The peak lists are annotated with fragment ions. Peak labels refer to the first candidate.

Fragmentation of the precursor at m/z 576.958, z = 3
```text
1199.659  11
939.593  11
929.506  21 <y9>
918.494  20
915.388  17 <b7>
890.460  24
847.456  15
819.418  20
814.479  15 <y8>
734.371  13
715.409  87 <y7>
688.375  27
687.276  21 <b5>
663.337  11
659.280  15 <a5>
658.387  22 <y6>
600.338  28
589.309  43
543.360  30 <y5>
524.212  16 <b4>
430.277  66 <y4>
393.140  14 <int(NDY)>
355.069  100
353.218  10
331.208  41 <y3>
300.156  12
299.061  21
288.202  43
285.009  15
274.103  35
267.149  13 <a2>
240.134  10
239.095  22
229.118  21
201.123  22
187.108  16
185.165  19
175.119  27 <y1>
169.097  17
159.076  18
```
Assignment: FFNDYIDVGDIVGVR, 0.99
Formula: C80H117N19O24 | Intensity explained: 40% | Bonds covered: 10 of 14 | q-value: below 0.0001 | Protein: Lysine--tRNA ligase (lysS, O67258) | Position in protein: 197-211 | Precursor neutral mass: 1727.852 Da
Likely also present: ELGIDNAEAMVWDLR (3+, m/z 577.95): 288.202 -> y2; 300.156 -> b3; 589.309 -> y4; 688.375 -> y5; 819.418 -> y6; 890.460 -> y7

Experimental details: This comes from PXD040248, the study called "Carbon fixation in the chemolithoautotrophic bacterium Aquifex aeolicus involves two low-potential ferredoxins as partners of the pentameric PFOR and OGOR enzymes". Organism(s): Aquifex aeolicus. The peptides come from proteins digested with trypsin. Fragment spectra were generated by HCD and measured on Q Exactive.